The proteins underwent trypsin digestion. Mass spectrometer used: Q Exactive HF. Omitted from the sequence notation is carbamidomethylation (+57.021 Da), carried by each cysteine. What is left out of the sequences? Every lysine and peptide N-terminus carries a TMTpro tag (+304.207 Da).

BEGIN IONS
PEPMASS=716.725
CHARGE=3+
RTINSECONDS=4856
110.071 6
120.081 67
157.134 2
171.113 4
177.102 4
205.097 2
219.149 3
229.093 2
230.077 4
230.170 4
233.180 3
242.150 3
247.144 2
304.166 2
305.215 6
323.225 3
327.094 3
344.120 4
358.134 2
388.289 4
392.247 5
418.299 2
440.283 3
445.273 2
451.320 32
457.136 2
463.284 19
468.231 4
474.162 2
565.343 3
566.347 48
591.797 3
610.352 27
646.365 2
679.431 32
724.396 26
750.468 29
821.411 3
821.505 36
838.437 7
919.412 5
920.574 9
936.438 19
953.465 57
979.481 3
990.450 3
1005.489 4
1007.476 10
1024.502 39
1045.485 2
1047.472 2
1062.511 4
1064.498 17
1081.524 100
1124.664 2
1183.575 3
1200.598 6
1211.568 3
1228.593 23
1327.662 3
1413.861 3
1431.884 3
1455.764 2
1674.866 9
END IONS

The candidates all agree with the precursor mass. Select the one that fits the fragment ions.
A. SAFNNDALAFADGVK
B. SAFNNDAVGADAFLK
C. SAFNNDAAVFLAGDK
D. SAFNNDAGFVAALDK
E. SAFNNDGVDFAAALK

It is D, SAFNNDAGFVAALDK. Count of matched b and y ions: 9 for A, 9 for B, 10 for C, 17 for D and 7 for E.

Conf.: very strong, 99%
Peak labels:
F immonium	120.081
internal VA	171.113
internal GF-CO	177.102
internal GF	205.097
internal FV-CO	219.149
internal NN	229.093
internal ND	230.077
internal VAA	242.150
internal FV	247.144
internal GFV	304.166
tag ion	305.215
internal NND	344.120
internal NDAG	358.134
b1	392.247
b2-H2O	445.273
y1	451.320
b2	463.284
y2	566.347
b3	610.352
y3	679.431
b4	724.396
y4	750.468
b5-NH3	821.411
y5	821.505
b5	838.437
y6	920.574
b6-NH3	936.438
b6	953.465
b7-NH3	1007.476
b7	1024.502
b8-NH3	1064.498
b8	1081.524
y8	1124.664
a9	1200.598
b9-NH3	1211.568
b9	1228.593
b10	1327.662